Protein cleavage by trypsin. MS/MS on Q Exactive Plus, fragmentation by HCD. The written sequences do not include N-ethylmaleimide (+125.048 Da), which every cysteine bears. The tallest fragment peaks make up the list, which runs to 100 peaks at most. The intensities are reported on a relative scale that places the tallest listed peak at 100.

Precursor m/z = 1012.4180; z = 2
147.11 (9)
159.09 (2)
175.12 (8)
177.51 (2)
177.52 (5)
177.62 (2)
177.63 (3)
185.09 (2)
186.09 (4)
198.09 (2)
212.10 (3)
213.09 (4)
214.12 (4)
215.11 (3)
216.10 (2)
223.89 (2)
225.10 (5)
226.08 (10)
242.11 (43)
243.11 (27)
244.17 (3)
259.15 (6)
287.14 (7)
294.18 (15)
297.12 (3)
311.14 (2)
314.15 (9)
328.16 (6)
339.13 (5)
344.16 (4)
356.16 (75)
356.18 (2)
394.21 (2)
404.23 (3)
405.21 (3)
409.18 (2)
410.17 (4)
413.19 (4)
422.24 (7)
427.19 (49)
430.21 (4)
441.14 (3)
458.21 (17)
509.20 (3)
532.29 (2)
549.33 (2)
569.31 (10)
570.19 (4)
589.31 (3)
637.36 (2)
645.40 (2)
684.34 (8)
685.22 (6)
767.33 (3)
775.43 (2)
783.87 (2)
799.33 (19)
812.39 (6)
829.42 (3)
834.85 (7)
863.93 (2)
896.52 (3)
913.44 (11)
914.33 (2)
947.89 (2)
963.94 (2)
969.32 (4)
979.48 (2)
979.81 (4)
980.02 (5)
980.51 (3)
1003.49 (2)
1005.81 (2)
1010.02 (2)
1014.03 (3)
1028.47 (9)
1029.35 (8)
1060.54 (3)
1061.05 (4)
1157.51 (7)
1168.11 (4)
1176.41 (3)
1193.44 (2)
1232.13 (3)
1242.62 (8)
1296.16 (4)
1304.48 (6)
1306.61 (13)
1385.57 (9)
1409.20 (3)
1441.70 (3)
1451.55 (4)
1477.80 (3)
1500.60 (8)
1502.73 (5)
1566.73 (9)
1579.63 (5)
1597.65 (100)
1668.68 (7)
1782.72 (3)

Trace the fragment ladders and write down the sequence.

The 2+ precursor at m/z 1012.4180 corresponds to a neutral mass of 2022.821 Da.

The y series goes from the C-terminus, and its starting value is water plus a proton (19.018):
y1 147.11: +128.09 = K
y2 294.18: +147.07 = F
y3 422.24: +128.06 = Q
y4 569.31: +147.07 = F
y5 684.34: +115.03 = D
y6 812.39: +128.05 = Q
y7 913.44: +101.05 = T
y8 1028.47: +115.03 = D
y9 1157.51: +129.04 = E
y10 1385.57: +228.06 = C(+125.05)
y11 1500.60: +115.03 = D
y12 1597.65: +97.05 = P
y13 1668.68: +71.03 = A
y14 1782.72: +114.04 = N
The last y ion falls 241.11 short of MH+, which corresponds to a gap, not read here

b series, N-terminal residue first, counted from a proton (1.007):
b 242.11: +241.10 = a gap, not read here
b 356.16: +114.05 = N
b 427.19: +71.03 = A

What the steps support is <gap 241.10>NAPDCEDTQDFQFK; they leave the rest open.

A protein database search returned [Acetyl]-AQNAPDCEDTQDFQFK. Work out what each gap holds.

241.10 Da is [Acetyl]-AQ, whose residues add up to 241.106.
Whole peptide: calculated 2022.827 Da, measured 2022.821.

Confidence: 0.99
Annotation:
- y12, 1597.65
- b3, 356.16
- b4, 427.19
- b2, 242.11
- int(QN), 243.11
- y12++, 799.33
- y2, 294.18
- y7, 913.44
- y4, 569.31
- y10, 1385.57
- int(QNA), 314.15
- y8, 1028.47
- y1, 147.11
- y5, 684.34
- y11, 1500.60
- y9, 1157.51
- y13, 1668.68
- y3, 422.24
- y13++, 834.85
- int(PDCED), 685.22
- y6, 812.39
- a3, 328.16
- y12-H2O, 1579.63
- b3-NH3, 339.13
- b4-NH3, 410.17
- int(NA), 186.09
- a2, 214.12
- int(PDCE), 570.19
- int(PD), 213.09
- y3-H2O, 404.23
- y14, 1782.72
- y3-NH3, 405.21
- int(PDC), 441.14
- int(QN-CO), 215.11
- b4-H2O, 409.18
- int(PD-CO), 185.09